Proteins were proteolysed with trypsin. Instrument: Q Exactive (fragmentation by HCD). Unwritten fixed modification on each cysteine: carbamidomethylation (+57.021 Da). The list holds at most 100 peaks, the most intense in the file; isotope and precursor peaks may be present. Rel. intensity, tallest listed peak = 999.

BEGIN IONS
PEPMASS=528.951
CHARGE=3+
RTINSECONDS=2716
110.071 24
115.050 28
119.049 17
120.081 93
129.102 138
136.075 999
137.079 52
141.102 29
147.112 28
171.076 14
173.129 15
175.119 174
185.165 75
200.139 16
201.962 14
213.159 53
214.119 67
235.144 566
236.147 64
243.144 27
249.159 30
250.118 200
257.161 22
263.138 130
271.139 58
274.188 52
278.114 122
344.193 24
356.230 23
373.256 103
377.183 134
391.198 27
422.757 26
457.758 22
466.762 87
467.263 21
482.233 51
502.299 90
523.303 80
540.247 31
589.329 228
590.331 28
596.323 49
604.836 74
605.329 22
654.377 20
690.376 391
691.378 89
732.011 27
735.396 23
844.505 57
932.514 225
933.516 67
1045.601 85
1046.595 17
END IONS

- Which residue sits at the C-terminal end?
  Arginine, symbol R.

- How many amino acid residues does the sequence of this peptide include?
  The peptide has 12 residues.

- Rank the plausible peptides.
  YVNYIK[GG]TSEVVR - near certain, 99%

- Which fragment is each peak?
  175.119	y1
274.188	y2
373.256	y3
502.299	y4
589.329	y5
690.376	y6
932.514	y7
466.762	y7(2+)
1045.601	y8
523.303	y8(2+)
604.836	y9(2+)
263.138	b2
377.183	b3
540.247	b4
257.161	y2-NH3
356.230	y3-NH3
457.758	y7-H2O(2+)
596.323	y9-NH3(2+)
235.144	a2
214.119	int(VN)
250.118	int(NY-CO)
278.114	int(NY)
344.193	int(K[GG]T)
391.198	int(NYI)
136.075	Imm-Y
137.079	Imm-Y M+1
236.147	a2 M+1
467.263	y7(2+) M+1
590.331	y5 M+1
691.378	y6 M+1
933.516	y7 M+1

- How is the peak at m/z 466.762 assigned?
  That's y7(2+) at m/z 466.762, in other words the last 7 residues (KTSEVVR), charge 2+.

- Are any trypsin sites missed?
  No site was missed.

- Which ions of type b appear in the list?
  b2, b3 and b4.

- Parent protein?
  Endoplasmic reticulum membrane protein complex subunit 7 (Emc7, Q9EP72), residues 121 to 132.